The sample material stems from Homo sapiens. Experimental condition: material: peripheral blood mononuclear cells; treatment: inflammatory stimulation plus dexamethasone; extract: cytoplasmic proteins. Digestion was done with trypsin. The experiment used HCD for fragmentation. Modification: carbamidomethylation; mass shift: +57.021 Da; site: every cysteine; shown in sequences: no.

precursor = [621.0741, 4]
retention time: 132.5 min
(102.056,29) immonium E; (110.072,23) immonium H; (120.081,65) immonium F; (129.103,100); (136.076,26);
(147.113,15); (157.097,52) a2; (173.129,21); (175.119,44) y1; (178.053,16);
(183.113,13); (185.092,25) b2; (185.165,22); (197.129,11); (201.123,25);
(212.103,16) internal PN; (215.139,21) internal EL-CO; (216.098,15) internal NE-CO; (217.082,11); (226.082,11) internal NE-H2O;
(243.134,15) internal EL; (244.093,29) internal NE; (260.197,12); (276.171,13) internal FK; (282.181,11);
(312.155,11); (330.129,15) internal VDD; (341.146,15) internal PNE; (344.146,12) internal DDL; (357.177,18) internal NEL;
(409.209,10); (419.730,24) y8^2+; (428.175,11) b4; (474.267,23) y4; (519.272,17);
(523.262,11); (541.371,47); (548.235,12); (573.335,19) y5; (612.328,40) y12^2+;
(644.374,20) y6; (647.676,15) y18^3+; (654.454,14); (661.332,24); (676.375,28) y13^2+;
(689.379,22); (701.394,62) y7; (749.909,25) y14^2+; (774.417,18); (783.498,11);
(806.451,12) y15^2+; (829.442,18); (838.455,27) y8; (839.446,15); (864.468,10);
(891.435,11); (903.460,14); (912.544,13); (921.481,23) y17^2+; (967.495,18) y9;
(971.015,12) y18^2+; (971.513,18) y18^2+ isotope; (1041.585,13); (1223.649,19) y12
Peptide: SPNELVDDLFKGAKEHGAVAVER - near certain, 99%
Formula: C108H173N31O36
Explained intensity: 59%
Protein: NSFL1 cofactor p47 (NSFL1C, Q9UNZ2)
Species: Homo sapiens
Measured neutral mass: 2480.267 Da